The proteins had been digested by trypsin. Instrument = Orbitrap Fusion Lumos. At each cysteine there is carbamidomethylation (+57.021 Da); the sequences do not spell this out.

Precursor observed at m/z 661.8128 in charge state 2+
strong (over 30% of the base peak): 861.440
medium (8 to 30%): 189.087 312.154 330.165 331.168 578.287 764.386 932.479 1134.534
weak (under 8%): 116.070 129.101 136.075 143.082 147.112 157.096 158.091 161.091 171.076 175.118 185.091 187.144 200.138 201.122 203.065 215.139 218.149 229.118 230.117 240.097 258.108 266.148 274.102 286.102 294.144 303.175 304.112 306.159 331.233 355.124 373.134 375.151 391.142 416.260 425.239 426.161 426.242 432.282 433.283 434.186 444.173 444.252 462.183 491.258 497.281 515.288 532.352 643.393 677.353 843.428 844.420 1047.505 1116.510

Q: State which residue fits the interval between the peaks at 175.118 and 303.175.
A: Here the gap is 128.057, a match for glutamine (Q) with its residue mass of 128.059.

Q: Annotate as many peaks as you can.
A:
175.118 → y_1
303.175 → y_2
491.258 → y_4
578.287 → y_5
677.353 → y_6
764.386 → y_7
861.440 → y_8
932.479 → y_9
1047.505 → y_10
1134.534 → y_11
189.087 → b_2
391.142 → b_4
462.183 → b_5
158.091 → y_1-NH3
843.428 → y_8-H2O
844.420 → y_8-NH3
171.076 → b_2-H2O
258.108 → b_3-H2O
373.134 → b_4-H2O
444.173 → b_5-H2O
161.091 → a_2
434.186 → a_5
157.096 → internal PS-CO
185.091 → internal PS
203.065 → internal SD
274.102 → internal SDA
286.102 → internal TSD-H2O
304.112 → internal TSD
375.151 → internal TSDA

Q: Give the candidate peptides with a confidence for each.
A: STSDAPSVSTSQR (99%)